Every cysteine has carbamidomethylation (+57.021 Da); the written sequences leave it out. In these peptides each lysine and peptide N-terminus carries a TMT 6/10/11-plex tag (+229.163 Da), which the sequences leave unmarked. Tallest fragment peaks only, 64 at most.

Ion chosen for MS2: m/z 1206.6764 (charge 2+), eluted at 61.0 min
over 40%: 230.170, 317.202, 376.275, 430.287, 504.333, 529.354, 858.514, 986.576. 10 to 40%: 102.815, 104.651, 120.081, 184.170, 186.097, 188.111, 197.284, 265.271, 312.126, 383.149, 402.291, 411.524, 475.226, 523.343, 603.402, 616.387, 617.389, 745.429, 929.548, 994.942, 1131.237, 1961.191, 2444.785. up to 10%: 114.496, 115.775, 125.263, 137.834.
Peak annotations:
376.275  y1 +K
504.333  y2 +Q
603.402  y3 +V
317.202  b1 +S
430.287  b2 +I
529.354  b3 +V
616.387  b4 +S
745.429  b5 +E
858.514  b6 +L
929.548  b7 +A
986.576  b8 +G
402.291  a2
230.170  tag ion
Assignment: SIVSELAGLLSAM[Oxidation]EYVQK
Assignment confidence: 0.99
Mods: oxidation on M13 | Precursor error: -0.2 ppm | Share of listed intensity explained: 68% | Source protein: Signal transducer and activator of transcription 3 (Stat3, P42227) | Residues: 216-233 | Species: Mus musculus | Measured neutral mass: 2411.338 Da

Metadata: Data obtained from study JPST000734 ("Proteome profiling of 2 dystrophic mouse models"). Source species: Mus musculus. Sample details: strain: C57BL/6 background; material: tibialis anterior muscle; health: mixed: healthy and Duchenne muscular dystrophy models; multiplexed genotypes: wild type, mdx, mdx52 (3 mice each); fraction: IEF fraction 51. The proteins underwent trypsin digestion. Recorded with HCD fragmentation (instrument: Q Exactive).